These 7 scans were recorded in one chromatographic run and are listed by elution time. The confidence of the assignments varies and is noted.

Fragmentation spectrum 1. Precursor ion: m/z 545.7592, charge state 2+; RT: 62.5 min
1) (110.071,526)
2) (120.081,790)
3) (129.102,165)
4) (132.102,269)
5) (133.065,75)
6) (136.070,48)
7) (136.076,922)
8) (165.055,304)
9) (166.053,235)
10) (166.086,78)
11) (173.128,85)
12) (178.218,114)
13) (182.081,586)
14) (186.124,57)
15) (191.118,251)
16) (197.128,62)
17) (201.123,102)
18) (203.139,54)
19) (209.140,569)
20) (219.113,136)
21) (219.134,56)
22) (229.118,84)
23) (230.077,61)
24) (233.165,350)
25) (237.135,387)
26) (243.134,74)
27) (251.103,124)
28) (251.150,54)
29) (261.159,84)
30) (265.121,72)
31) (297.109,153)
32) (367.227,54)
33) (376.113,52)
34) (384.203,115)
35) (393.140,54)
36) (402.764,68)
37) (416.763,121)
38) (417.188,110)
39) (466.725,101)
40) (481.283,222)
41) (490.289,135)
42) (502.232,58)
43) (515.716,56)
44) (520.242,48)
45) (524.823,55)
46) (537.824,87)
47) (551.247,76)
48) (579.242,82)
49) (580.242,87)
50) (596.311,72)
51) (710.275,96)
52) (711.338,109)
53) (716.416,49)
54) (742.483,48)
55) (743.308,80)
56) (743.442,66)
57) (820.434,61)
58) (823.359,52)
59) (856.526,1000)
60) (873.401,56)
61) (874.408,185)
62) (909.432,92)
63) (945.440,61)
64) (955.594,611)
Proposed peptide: unassigned

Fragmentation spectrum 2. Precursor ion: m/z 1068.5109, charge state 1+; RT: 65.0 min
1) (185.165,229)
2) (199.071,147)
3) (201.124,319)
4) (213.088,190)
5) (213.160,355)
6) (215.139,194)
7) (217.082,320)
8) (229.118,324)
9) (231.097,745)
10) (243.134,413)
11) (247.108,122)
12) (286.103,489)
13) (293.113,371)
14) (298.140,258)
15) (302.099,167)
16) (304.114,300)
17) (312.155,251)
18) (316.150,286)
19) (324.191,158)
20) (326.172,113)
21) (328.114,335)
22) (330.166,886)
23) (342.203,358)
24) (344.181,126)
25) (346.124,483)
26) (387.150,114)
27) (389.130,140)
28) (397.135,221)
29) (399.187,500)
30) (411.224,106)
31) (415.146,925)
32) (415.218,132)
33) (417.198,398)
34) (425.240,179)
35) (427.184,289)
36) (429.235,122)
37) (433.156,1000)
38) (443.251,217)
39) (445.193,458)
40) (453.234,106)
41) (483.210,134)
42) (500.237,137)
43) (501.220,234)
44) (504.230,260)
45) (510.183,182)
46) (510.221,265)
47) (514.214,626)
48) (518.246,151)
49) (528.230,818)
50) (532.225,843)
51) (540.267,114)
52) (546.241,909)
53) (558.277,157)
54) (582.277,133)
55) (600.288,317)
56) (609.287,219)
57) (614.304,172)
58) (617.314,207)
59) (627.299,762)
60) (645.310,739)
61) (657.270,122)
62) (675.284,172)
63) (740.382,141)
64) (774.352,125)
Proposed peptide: LSDTEVLEY
Match confidence: fairly confident, 90%
Assignments:
1) (185.165,229) (n/a)
2) (199.071,147) (n/a)
3) (201.124,319) (b2)
4) (213.088,190) (n/a)
5) (213.160,355) (n/a)
6) (215.139,194) (n/a)
7) (217.082,320) (n/a)
8) (229.118,324) (n/a)
9) (231.097,745) (n/a)
10) (243.134,413) (n/a)
11) (247.108,122) (n/a)
12) (286.103,489) (int SDT-H2O)
13) (293.113,371) (y2-H2O)
14) (298.140,258) (n/a)
15) (302.099,167) (n/a)
16) (304.114,300) (int SDT)
17) (312.155,251) (int TEV-H2O)
18) (316.150,286) (b3)
19) (324.191,158) (int EVL-H2O)
20) (326.172,113) (n/a)
21) (328.114,335) (int DTE-H2O)
22) (330.166,886) (int TEV)
23) (342.203,358) (int EVL)
24) (344.181,126) (n/a)
25) (346.124,483) (int DTE)
26) (387.150,114) (n/a)
27) (389.130,140) (n/a)
28) (397.135,221) (n/a)
29) (399.187,500) (b4-H2O)
30) (411.224,106) (n/a)
31) (415.146,925) (n/a)
32) (415.218,132) (n/a)
33) (417.198,398) (b4)
34) (425.240,179) (n/a)
35) (427.184,289) (n/a)
36) (429.235,122) (n/a)
37) (433.156,1000) (int SDTE)
38) (443.251,217) (int TEVL)
39) (445.193,458) (int DTEV)
40) (453.234,106) (n/a)
41) (483.210,134) (n/a)
42) (500.237,137) (n/a)
43) (501.220,234) (n/a)
44) (504.230,260) (n/a)
45) (510.183,182) (n/a)
46) (510.221,265) (n/a)
47) (514.214,626) (n/a)
48) (518.246,151) (a5)
49) (528.230,818) (b5-H2O)
50) (532.225,843) (n/a)
51) (540.267,114) (n/a)
52) (546.241,909) (b5)
53) (558.277,157) (n/a)
54) (582.277,133) (n/a)
55) (600.288,317) (n/a)
56) (609.287,219) (n/a)
57) (614.304,172) (n/a)
58) (617.314,207) (a6)
59) (627.299,762) (b6-H2O)
60) (645.310,739) (b6)
61) (657.270,122) (n/a)
62) (675.284,172) (n/a)
63) (740.382,141) (b7-H2O)
64) (774.352,125) (n/a)

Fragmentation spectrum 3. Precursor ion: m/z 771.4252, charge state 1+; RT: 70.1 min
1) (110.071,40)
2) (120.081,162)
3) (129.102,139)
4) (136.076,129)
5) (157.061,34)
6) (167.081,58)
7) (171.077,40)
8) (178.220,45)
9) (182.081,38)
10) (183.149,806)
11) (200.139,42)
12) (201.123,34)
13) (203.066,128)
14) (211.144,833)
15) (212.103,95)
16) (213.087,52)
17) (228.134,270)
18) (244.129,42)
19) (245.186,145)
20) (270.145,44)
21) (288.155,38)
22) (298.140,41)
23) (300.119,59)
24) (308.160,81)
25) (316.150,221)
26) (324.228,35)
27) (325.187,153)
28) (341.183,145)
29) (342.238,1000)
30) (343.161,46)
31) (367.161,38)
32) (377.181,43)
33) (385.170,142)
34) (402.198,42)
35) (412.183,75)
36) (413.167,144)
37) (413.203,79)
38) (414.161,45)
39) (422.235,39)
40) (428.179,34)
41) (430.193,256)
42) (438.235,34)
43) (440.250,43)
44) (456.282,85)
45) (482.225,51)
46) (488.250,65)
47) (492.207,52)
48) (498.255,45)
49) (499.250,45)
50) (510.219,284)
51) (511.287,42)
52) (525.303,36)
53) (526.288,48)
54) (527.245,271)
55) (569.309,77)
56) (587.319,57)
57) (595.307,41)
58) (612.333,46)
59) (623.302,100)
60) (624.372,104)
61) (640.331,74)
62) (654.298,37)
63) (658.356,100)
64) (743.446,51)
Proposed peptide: SDLNPIL
Match confidence: leaning, 80%
Also possible: LDSNPLL (doubtful, 10%); something else (doubtful, 10%)
Another sequence also explains some of the peaks.
Assignments, assuming the first:
1) (110.071,40) (n/a)
2) (120.081,162) (n/a)
3) (129.102,139) (n/a)
4) (136.076,129) (n/a)
5) (157.061,34) (n/a)
6) (167.081,58) (n/a)
7) (171.077,40) (n/a)
8) (178.220,45) (n/a)
9) (182.081,38) (n/a)
10) (183.149,806) (n/a)
11) (200.139,42) (n/a)
12) (201.123,34) (n/a)
13) (203.066,128) (b2)
14) (211.144,833) (n/a)
15) (212.103,95) (n/a)
16) (213.087,52) (n/a)
17) (228.134,270) (n/a)
18) (244.129,42) (n/a)
19) (245.186,145) (y2)
20) (270.145,44) (n/a)
21) (288.155,38) (a3)
22) (298.140,41) (n/a)
23) (300.119,59) (n/a)
24) (308.160,81) (n/a)
25) (316.150,221) (b3)
26) (324.228,35) (y3-H2O)
27) (325.187,153) (int LNP)
28) (341.183,145) (n/a)
29) (342.238,1000) (y3)
30) (343.161,46) (int DLN)
31) (367.161,38) (n/a)
32) (377.181,43) (n/a)
33) (385.170,142) (n/a)
34) (402.198,42) (a4)
35) (412.183,75) (b4-H2O)
36) (413.167,144) (b4-NH3)
37) (413.203,79) (n/a)
38) (414.161,45) (n/a)
39) (422.235,39) (n/a)
40) (428.179,34) (n/a)
41) (430.193,256) (b4)
42) (438.235,34) (n/a)
43) (440.250,43) (n/a)
44) (456.282,85) (y4)
45) (482.225,51) (n/a)
46) (488.250,65) (n/a)
47) (492.207,52) (n/a)
48) (498.255,45) (n/a)
49) (499.250,45) (a5)
50) (510.219,284) (b5-NH3)
51) (511.287,42) (n/a)
52) (525.303,36) (n/a)
53) (526.288,48) (n/a)
54) (527.245,271) (b5)
55) (569.309,77) (n/a)
56) (587.319,57) (n/a)
57) (595.307,41) (n/a)
58) (612.333,46) (a6)
59) (623.302,100) (b6-NH3)
60) (624.372,104) (n/a)
61) (640.331,74) (b6)
62) (654.298,37) (n/a)
63) (658.356,100) (n/a)
64) (743.446,51) (n/a)

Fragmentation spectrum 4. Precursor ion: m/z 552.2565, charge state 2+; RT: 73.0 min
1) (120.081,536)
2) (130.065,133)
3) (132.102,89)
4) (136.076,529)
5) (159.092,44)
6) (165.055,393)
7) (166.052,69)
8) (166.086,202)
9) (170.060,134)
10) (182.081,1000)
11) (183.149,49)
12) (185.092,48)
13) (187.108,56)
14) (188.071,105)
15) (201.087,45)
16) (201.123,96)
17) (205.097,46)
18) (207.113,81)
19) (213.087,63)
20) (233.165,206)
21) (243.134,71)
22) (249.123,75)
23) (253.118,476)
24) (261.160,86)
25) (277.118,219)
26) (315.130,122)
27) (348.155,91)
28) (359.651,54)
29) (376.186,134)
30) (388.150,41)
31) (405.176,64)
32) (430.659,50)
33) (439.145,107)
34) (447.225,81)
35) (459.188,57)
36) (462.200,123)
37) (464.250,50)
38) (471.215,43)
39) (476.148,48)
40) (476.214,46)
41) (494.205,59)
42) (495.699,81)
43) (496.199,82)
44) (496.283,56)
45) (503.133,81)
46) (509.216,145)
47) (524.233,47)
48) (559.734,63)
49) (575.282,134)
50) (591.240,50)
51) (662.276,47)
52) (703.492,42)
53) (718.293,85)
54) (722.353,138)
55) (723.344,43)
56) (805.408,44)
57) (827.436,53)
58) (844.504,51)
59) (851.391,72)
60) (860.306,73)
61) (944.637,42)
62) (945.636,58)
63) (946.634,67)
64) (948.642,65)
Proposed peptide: FIDAQFEAY
Match confidence: fairly confident, 95%
Assignments:
1) (120.081,536) (immonium F)
2) (130.065,133) (n/a)
3) (132.102,89) (n/a)
4) (136.076,529) (immonium Y)
5) (159.092,44) (n/a)
6) (165.055,393) (n/a)
7) (166.052,69) (n/a)
8) (166.086,202) (n/a)
9) (170.060,134) (n/a)
10) (182.081,1000) (y1)
11) (183.149,49) (n/a)
12) (185.092,48) (n/a)
13) (187.108,56) (n/a)
14) (188.071,105) (n/a)
15) (201.087,45) (int EA)
16) (201.123,96) (n/a)
17) (205.097,46) (n/a)
18) (207.113,81) (n/a)
19) (213.087,63) (n/a)
20) (233.165,206) (a2)
21) (243.134,71) (n/a)
22) (249.123,75) (int FE-CO)
23) (253.118,476) (y2)
24) (261.160,86) (b2)
25) (277.118,219) (int FE)
26) (315.130,122) (int DAQ)
27) (348.155,91) (int FEA)
28) (359.651,54) (n/a)
29) (376.186,134) (b3)
30) (388.150,41) (n/a)
31) (405.176,64) (int QFE)
32) (430.659,50) (n/a)
33) (439.145,107) (n/a)
34) (447.225,81) (b4)
35) (459.188,57) (n/a)
36) (462.200,123) (int DAQF)
37) (464.250,50) (n/a)
38) (471.215,43) (n/a)
39) (476.148,48) (n/a)
40) (476.214,46) (int AQFE)
41) (494.205,59) (n/a)
42) (495.699,81) (n/a)
43) (496.199,82) (n/a)
44) (496.283,56) (n/a)
45) (503.133,81) (n/a)
46) (509.216,145) (n/a)
47) (524.233,47) (n/a)
48) (559.734,63) (n/a)
49) (575.282,134) (b5)
50) (591.240,50) (n/a)
51) (662.276,47) (n/a)
52) (703.492,42) (n/a)
53) (718.293,85) (n/a)
54) (722.353,138) (b6)
55) (723.344,43) (n/a)
56) (805.408,44) (n/a)
57) (827.436,53) (n/a)
58) (844.504,51) (n/a)
59) (851.391,72) (b7)
60) (860.306,73) (n/a)
61) (944.637,42) (n/a)
62) (945.636,58) (n/a)
63) (946.634,67) (n/a)
64) (948.642,65) (n/a)

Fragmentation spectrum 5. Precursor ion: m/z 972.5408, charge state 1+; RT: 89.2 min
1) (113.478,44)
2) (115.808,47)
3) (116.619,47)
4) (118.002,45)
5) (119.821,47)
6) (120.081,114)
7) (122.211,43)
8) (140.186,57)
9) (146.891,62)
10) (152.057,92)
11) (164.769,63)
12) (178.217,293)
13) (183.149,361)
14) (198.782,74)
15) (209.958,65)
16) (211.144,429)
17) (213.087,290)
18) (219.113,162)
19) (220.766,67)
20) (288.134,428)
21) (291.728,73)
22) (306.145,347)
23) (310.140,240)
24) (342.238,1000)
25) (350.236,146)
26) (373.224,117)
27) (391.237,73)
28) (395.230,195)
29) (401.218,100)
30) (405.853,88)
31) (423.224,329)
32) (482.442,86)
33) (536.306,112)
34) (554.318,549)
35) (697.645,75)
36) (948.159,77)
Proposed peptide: FASLPDPIL
Match confidence: fairly confident, 90%
Assignments:
1) (113.478,44) (n/a)
2) (115.808,47) (n/a)
3) (116.619,47) (n/a)
4) (118.002,45) (n/a)
5) (119.821,47) (n/a)
6) (120.081,114) (immonium F)
7) (122.211,43) (n/a)
8) (140.186,57) (n/a)
9) (146.891,62) (n/a)
10) (152.057,92) (n/a)
11) (164.769,63) (n/a)
12) (178.217,293) (n/a)
13) (183.149,361) (n/a)
14) (198.782,74) (n/a)
15) (209.958,65) (n/a)
16) (211.144,429) (n/a)
17) (213.087,290) (n/a)
18) (219.113,162) (b2)
19) (220.766,67) (n/a)
20) (288.134,428) (n/a)
21) (291.728,73) (n/a)
22) (306.145,347) (b3)
23) (310.140,240) (int PDP)
24) (342.238,1000) (y3)
25) (350.236,146) (n/a)
26) (373.224,117) (n/a)
27) (391.237,73) (n/a)
28) (395.230,195) (n/a)
29) (401.218,100) (b4-H2O)
30) (405.853,88) (n/a)
31) (423.224,329) (int LPDP)
32) (482.442,86) (n/a)
33) (536.306,112) (y5-H2O)
34) (554.318,549) (y5)
35) (697.645,75) (n/a)
36) (948.159,77) (n/a)

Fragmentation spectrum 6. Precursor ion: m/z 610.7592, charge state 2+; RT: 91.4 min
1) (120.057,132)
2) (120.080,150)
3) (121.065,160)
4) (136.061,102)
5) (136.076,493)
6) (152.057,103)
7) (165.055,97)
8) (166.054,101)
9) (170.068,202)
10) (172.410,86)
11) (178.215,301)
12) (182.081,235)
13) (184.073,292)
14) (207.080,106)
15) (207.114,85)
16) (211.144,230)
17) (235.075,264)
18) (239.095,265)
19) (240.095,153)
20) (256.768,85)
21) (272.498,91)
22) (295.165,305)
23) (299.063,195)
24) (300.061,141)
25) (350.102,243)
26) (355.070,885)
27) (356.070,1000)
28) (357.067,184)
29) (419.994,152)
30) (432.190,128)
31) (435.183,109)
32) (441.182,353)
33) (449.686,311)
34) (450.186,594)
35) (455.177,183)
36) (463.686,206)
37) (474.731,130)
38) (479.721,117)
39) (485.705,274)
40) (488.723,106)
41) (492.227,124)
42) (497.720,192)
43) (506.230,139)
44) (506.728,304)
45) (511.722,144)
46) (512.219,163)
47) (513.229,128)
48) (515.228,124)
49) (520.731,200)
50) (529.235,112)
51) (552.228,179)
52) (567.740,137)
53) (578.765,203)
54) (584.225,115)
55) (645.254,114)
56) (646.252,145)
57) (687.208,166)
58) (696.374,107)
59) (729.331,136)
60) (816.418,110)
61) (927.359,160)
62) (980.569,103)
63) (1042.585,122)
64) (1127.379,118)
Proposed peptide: unidentified

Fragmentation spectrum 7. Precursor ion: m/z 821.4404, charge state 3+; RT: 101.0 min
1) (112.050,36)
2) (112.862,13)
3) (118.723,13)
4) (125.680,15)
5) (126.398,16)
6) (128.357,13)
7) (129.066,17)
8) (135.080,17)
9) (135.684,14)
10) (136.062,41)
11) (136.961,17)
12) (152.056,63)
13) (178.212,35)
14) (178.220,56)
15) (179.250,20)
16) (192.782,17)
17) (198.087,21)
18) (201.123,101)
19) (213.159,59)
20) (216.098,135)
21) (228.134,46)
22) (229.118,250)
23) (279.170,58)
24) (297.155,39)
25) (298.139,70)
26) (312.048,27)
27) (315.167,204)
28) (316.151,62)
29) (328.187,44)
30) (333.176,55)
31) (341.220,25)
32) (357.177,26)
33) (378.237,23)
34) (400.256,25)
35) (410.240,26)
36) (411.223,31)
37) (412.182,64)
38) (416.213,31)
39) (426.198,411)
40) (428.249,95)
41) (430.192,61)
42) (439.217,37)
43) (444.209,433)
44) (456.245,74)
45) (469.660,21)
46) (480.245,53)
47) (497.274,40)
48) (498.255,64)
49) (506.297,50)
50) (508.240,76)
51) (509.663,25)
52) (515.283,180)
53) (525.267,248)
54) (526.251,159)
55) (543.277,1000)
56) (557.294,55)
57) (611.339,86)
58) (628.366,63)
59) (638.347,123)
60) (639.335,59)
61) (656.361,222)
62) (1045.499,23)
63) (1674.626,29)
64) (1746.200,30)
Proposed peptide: unidentified

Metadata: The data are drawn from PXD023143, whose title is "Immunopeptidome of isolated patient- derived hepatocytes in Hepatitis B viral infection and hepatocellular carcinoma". The sample is from Homo sapiens. The sample: extract: HLA-I bound peptides (immunoprecipitation). Proteolytic digestion was not part of the sample preparation. Mass spectrometer: Orbitrap Fusion Lumos. Fragmentation method: HCD.